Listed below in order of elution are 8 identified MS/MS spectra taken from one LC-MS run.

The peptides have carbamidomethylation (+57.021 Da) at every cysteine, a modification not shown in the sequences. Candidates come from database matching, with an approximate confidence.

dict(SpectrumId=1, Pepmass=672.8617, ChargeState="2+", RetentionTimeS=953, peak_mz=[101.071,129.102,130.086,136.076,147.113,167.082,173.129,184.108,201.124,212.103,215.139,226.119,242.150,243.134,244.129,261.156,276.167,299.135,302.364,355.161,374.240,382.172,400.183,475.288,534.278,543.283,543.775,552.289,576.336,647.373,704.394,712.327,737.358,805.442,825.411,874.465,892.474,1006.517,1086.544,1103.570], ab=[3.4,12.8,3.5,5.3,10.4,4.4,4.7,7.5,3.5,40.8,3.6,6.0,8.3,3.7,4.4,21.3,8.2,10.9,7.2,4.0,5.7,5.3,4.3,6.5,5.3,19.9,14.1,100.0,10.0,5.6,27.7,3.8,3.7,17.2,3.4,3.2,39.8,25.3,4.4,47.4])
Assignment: AGIPNSTGATTINK
Certainty: confident, 99%
Fragment annotation: 552.289 [y11++]; 1103.570 [y11]; 212.103 [internal-PN]; 892.474 [y9]; 704.394 [y7]; 1006.517 [y10]; 261.156 [y2]; 543.283 [y11-H2O++]; 805.442 [y8]; 543.775 [y11-NH3++]; 129.102 [y1-H2O]; 299.135 [internal-PNS]; 147.113 [y1]; 576.336 [y5]; 242.150 [b3]; 184.108 [internal-PN-CO]; 475.288 [y4]; 374.240 [y3]; 647.373 [y6]; 1086.544 [y11-NH3]; 244.129 [y2-NH3]; 400.183 [internal-PNST]; 215.139 [internal-TI]; 130.086 [y1-NH3]; 101.071 [a2]; 874.465 [y9-H2O]

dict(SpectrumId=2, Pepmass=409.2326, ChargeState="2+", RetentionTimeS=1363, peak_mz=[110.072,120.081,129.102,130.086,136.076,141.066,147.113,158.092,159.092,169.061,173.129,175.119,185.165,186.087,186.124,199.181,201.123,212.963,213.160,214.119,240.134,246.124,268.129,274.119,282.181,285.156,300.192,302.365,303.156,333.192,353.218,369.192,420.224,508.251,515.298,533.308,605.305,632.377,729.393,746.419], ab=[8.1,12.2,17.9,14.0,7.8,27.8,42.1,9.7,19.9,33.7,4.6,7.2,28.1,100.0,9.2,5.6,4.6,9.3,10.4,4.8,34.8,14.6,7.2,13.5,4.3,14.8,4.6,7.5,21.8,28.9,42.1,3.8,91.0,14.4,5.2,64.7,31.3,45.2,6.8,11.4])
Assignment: ANVISWK
Certainty: confident, 99%
Fragment annotation: 186.087 [b2]; 420.224 [y3]; 533.308 [y4]; 632.377 [y5]; 147.113 [y1]; 169.061 [b2-NH3]; 333.192 [y2]; 185.165 [internal-VI-CO]; 159.092 [immonium W]; 129.102 [y1-H2O]; 285.156 [b3]; 246.124 [internal-SW-CO]; 130.086 [y1-NH3]; 274.119 [internal-SW]; 746.419 [y6]; 213.160 [internal-VI]; 158.092 [a2]; 186.124 [internal-NV-CO]; 268.129 [b3-NH3]; 729.393 [y6-NH3]; 515.298 [y4-H2O]; 214.119 [internal-NV]; 173.129 [internal-IS-CO]; 201.123 [internal-IS]; 300.192 [internal-VIS]; 282.181 [internal-VIS-H2O]

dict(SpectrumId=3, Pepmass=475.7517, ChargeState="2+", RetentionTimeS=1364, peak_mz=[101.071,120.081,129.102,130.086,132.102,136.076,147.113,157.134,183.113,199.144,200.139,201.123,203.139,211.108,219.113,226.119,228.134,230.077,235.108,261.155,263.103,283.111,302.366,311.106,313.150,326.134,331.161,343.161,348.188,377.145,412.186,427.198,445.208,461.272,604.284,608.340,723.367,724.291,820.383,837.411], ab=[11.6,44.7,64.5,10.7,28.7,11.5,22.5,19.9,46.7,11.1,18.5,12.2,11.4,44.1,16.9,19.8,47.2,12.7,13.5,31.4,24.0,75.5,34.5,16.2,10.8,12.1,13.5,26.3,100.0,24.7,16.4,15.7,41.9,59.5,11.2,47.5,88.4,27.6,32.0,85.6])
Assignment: LNDFLSNK
Certainty: confident, 99%
Fragment annotation: 348.188 [y3]; 723.367 [y6]; 837.411 [y7]; 129.102 [y1-H2O]; 461.272 [y4]; 608.340 [y5]; 228.134 [b2]; 183.113 [internal-LS-H2O]; 120.081 [immonium F]; 211.108 [b2-NH3]; 820.383 [y7-NH3]; 261.155 [y2]; 343.161 [b3]; 377.145 [internal-NDF]; 263.103 [internal-DF]; 147.113 [y1]; 200.139 [a2]; 235.108 [internal-DF-CO]; 331.161 [y3-NH3]; 230.077 [internal-ND]; 201.123 [internal-LS]; 326.134 [b3-NH3]; 130.086 [y1-NH3]

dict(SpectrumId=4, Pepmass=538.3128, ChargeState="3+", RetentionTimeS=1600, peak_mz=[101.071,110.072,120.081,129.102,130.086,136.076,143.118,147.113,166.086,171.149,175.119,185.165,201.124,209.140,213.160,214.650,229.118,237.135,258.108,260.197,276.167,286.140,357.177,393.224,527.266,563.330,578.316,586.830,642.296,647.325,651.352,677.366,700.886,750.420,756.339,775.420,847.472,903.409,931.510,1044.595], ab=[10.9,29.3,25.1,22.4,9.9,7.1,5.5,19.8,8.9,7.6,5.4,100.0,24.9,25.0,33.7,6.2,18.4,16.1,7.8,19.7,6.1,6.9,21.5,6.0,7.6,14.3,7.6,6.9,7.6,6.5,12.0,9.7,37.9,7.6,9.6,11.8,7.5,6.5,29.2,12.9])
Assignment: IVVEQLGVKEEELK
Certainty: confident, 99%
Fragment annotation: 185.165 [a2]; 700.886 [y12++]; 213.160 [b2]; 931.510 [y8]; 201.124 [internal-VE-CO]; 129.102 [y1-H2O]; 357.177 [internal-VEQ]; 147.113 [y1]; 260.197 [y2]; 229.118 [internal-VE]; 1044.595 [y9]; 651.352 [y11++]; 775.420 [y6]; 101.071 [immonium Q]; 130.086 [y1-NH3]; 677.366 [b12++]; 258.108 [internal-EQ]; 750.420 [y13++]; 578.316 [y10-NH3++]; 586.830 [y10++]; 647.325 [y5]

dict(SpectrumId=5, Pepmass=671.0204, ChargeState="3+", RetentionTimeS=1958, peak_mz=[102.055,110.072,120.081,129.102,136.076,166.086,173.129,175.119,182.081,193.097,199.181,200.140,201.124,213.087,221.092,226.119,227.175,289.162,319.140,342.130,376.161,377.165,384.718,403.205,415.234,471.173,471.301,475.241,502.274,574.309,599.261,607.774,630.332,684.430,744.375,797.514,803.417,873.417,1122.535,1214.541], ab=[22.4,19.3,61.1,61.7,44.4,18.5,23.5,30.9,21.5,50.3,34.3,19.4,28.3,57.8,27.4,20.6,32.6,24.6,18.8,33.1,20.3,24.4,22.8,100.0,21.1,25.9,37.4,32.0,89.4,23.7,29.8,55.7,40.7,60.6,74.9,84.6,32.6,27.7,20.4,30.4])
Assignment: IKLESLLPDEENQVNNR
Certainty: confident, 98%
Fragment annotation: 403.205 [y3]; 502.274 [y4]; 797.514 [b7]; 744.375 [y6]; 684.430 [b6]; 213.087 [internal-PD]; 607.774 [y10++]; 630.332 [y5]; 199.181 [internal-LL-CO]; 342.130 [internal-PDE]; 227.175 [internal-LL]; 175.119 [y1]; 1214.541 [y10]; 599.261 [y10-NH3++]; 201.124 [internal-SL]; 873.417 [y7]; 471.173 [internal-PDEE]; 289.162 [y2]; 173.129 [internal-SL-CO]; 102.055 [immonium E]

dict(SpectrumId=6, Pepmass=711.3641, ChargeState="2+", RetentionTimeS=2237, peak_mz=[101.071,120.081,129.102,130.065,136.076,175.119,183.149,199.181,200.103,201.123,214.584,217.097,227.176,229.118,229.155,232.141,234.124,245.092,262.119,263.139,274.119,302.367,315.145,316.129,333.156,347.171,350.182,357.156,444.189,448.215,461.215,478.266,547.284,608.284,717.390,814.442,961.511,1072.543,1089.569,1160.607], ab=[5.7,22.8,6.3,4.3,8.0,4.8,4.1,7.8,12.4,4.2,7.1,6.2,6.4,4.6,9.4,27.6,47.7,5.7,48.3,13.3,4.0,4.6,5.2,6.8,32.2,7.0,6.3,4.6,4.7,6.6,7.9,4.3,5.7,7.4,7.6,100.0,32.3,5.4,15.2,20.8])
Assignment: NFAQFPGLVTDGR
Certainty: confident, 99%
Fragment annotation: 814.442 [y8]; 262.119 [b2]; 234.124 [a2]; 961.511 [y9]; 333.156 [b3]; 232.141 [y2]; 120.081 [immonium F]; 1160.607 [y11]; 1089.569 [y10]; 200.103 [internal-AQ]; 461.215 [b4]; 717.390 [y7]; 608.284 [b5]; 347.171 [y3]; 316.129 [b3-NH3]; 448.215 [y4]; 245.092 [b2-NH3]; 547.284 [y5]; 101.071 [immonium Q]; 1072.543 [y10-NH3]; 315.145 [b3-H2O]; 175.119 [y1]; 444.189 [b4-NH3]; 201.123 [internal-VT]

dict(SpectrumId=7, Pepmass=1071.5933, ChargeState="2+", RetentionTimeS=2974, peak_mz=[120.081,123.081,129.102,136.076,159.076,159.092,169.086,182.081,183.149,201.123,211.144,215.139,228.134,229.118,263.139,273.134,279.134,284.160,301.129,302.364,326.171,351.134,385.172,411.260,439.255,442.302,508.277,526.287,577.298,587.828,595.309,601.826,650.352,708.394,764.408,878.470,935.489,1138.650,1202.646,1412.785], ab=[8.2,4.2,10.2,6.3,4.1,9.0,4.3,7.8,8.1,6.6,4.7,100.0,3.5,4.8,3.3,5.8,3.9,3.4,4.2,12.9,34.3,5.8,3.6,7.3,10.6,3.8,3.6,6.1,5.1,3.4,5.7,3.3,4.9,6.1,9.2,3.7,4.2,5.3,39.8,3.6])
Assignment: KISLSTTM[Oxidation]GPGLPIDISSIPV
Certainty: probable, 90%
Fragment annotation: 215.139 [y2]; 1202.646 [b12]; 326.171 [internal-PID]; 439.255 [internal-LPID]; 764.408 [b15++]; 183.149 [internal-LP-CO]; 201.123 [internal-IS]; 526.287 [internal-PIDIS]; 1138.650 [b12-CH4SO]; 650.352 [b13++]; 229.118 [internal-ID]; 211.144 [internal-LP]; 935.489 [b9]; 442.302 [b4]; 878.470 [b8]; 1412.785 [b14]; 601.826 [b12++]

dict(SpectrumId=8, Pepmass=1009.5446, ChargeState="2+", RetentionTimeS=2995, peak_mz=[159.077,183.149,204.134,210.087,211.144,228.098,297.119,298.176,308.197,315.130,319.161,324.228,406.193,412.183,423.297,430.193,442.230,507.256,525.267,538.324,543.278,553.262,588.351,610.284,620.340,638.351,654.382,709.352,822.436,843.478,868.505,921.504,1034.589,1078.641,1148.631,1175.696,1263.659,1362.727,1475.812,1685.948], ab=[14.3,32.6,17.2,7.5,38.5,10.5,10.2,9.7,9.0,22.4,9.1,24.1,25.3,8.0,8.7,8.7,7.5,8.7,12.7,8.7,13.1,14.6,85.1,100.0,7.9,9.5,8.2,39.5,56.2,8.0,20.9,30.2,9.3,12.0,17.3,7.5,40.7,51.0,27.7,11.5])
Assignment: ASSSPIIVDNLVLVGFSDGK
Certainty: confident, 99%
Fragment annotation: 610.284 [y6]; 822.436 [y8]; 1362.727 [y13]; 1263.659 [y12]; 709.352 [y7]; 211.144 [internal-PI]; 183.149 [internal-PI-CO]; 921.504 [y9]; 1475.812 [y14]; 406.193 [y4]; 324.228 [internal-PII]; 315.130 [b4-H2O]; 1148.631 [y11]; 204.134 [y2]; 553.262 [y5]; 159.077 [b2]; 543.278 [b6]; 525.267 [b6-H2O]; 1685.948 [y16]; 228.098 [b3-H2O]; 298.176 [internal-SPI]; 638.351 [b7-H2O]; 1034.589 [y10]; 319.161 [y3]; 423.297 [internal-PIIV]; 430.193 [b5]; 538.324 [internal-PIIVD]; 843.478 [y16++]; 412.183 [b5-H2O]; 442.230 [internal-IVDN]

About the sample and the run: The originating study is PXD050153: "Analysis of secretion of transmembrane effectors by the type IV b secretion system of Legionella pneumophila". The sample was taken from Legionella pneumophila. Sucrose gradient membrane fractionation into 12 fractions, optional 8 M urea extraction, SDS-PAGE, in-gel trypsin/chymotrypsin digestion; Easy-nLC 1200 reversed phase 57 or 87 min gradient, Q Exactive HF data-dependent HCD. Enzyme: trypsin. Peptides were fragmented with HCD.